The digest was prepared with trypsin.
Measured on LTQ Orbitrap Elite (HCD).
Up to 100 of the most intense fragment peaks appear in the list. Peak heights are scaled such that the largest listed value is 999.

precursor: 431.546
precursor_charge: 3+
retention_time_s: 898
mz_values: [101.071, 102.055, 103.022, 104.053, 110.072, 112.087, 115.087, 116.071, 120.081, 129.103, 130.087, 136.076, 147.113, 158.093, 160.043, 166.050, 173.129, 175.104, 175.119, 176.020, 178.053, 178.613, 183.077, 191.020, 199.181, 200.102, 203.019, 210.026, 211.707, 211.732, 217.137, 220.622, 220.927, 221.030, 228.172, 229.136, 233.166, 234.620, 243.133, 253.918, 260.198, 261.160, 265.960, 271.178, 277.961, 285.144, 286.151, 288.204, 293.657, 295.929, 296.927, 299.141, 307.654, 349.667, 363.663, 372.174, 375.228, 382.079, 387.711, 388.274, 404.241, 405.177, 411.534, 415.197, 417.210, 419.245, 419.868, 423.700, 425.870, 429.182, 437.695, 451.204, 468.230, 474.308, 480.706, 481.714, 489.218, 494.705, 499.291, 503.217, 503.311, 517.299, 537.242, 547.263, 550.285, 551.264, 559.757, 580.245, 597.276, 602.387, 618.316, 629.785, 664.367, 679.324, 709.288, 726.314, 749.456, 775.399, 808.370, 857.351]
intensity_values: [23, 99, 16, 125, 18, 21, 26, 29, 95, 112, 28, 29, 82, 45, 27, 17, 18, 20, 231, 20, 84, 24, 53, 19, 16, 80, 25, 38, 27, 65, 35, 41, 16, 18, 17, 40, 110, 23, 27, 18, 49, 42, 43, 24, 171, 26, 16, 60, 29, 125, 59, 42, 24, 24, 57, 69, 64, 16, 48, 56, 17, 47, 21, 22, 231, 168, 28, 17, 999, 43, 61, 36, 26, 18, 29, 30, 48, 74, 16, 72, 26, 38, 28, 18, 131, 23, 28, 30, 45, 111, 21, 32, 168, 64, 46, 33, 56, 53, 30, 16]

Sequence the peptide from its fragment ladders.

Since the precursor at m/z 431.546 has charge 3+, its neutral mass is 1291.616 Da.

y ladder from the C-terminus, baseline water + proton = 19.018:
y1 175.119: +156.101 = R
y2 288.204: +113.085 = L/I
y3 419.245: +131.041 = M
y4 550.285: +131.040 = M
y5 679.324: +129.039 = E
y6 808.370: +129.046 = E
Mass difference, last y ion to MH+: 484.25 = residues not identified by this step

These steps get as far as [484.25 Da]EEMMLR, leaving the gaps open. L = Leu or Ile.

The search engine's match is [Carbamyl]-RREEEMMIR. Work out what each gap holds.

[Carbamyl]-RRE accounts for the 484.25 gap (calc. 484.251).
Its calculated mass is 1291.613 Da, and the precursor gives 1291.616.

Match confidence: 0.85
Labelled peaks: parent-NH3+++ (425.87), y1 (175.12), y3 (419.25), y4 (550.29), imm. M (104.05), imm. E (102.06), b7-NH3++ (494.71), b7++ (503.22), b5++ (372.17), y5 (679.32), b6++ (437.70), y2 (288.20), b5-NH3++ (363.66), b4-NH3 (597.28), y1-NH3 (158.09), b6-NH3++ (429.18), b4-NH3++ (299.14), b5-NH3 (726.31), y6 (808.37), b8++ (559.76), b3++ (243.13), b3-NH3 (468.23), b4++ (307.65), y2-NH3 (271.18), b2++ (178.61), b3-NH3++ (234.62), REE internal (415.20), imm. R-NH3 (112.09), y8++ (547.26), b6-NH3 (857.35), RE internal (286.15)